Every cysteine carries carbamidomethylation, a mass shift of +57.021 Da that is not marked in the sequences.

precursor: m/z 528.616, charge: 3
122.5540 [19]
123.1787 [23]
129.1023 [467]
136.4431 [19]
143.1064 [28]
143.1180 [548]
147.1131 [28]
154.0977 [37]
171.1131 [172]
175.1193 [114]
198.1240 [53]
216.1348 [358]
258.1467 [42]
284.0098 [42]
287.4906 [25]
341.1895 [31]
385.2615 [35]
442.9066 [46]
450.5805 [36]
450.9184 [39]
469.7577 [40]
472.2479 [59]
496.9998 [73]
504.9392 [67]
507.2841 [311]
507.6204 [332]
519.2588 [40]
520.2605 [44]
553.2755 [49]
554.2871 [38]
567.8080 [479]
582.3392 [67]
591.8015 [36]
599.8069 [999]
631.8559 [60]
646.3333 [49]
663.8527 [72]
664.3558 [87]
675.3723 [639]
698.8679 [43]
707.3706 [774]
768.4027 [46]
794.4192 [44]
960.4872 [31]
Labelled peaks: 175.12 (y1+ +R) | 385.26 (y3+ +PI) | 646.33 (y5+ +M[Oxidation]N) | 599.81 (y10++) | 663.85 (y11++ +K) | 442.91 (y11+++) | 707.37 (y12++ +S) | 504.94 (y13+++ +V) | 171.11 (b2+ +AV) | 258.15 (b3+ +S) | 469.76 (b9++) | 582.34 (y5-CH4SO+) | 794.42 (y7-CH4SO+) | 567.81 (y10-CH4SO++) | 631.86 (y11-CH4SO++) | 675.37 (y12-CH4SO++) | 143.12 (a2+) | 507.28 (parent-CH4SO+++) | 198.12 (int. SK-H2O) | 216.13 (int. SK) | 553.28 (int. PSRPD) | 507.62 (parent-CH4SO+++ 13C) | 664.36 (y11++ 13C)
Interpretation: AVSKPSRPDM[Oxidation]NPIR
How sure: 90%
Matched intensity: 82% | Cleavages seen: 7 of 13 | Precursor neutral mass: 1582.826 Da | Order taken from the database: P5-D9, M10-N11, P12-I13

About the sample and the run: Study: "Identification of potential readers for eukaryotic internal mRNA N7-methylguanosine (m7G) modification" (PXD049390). Source species: Homo sapiens. The peptides come from proteins digested with trypsin. Acquisition instrument: Orbitrap Fusion Lumos.